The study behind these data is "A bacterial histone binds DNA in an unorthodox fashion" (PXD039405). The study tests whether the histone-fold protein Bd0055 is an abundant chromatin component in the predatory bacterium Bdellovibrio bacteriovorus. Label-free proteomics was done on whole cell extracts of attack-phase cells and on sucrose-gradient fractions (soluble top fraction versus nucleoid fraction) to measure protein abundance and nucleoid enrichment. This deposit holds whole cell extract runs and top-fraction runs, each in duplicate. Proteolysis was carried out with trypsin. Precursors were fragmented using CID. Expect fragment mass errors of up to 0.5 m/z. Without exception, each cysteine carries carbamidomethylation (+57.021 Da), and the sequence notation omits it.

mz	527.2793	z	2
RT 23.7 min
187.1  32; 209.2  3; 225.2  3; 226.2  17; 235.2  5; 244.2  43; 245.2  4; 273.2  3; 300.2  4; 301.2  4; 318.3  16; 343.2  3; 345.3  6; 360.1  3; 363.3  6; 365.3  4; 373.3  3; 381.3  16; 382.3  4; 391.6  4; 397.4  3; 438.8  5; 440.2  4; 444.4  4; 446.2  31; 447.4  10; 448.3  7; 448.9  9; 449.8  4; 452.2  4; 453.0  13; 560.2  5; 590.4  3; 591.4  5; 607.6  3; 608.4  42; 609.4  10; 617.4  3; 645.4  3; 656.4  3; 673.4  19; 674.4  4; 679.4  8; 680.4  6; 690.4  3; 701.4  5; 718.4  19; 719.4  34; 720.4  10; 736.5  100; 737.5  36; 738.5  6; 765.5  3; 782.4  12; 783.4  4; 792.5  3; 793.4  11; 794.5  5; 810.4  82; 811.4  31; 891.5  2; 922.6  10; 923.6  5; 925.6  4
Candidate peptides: {"[+42.0106]-M[+15.9949]KQNLHPK": "70%", "[+42.0106]-M[+15.9949]KQNIHPK": "20%", "M[+15.9949]K[+42.0106]QNLHPK": "5%"}
Peaks accounted for under the best match: y(2) (244.2), y(3) (381.3), y(5) (608.4), y(6) (736.5), b(2) (318.3), b(3) (446.2), b(5) (673.4), b(6) (810.4), y(2)-H2O (226.2), y(3)-H2O (363.3), y(5)-H2O (590.4), y(5)-NH3 (591.4), y(6)-H2O (718.4), y(6)-NH3 (719.4), b(2)-H2O (300.2), b(2)-NH3 (301.2), b(5)-NH3 (656.4), b(6)-H2O (792.5), b(6)-NH3 (793.4), a(6) (782.4), y(3)+i (382.3), b(3)+i (447.4), y(5)+i (609.4), b(5)+i (674.4), y(6)-NH3+i (720.4), y(6)+i (737.5), b(6)-NH3+i (794.5), b(6)+i (811.4)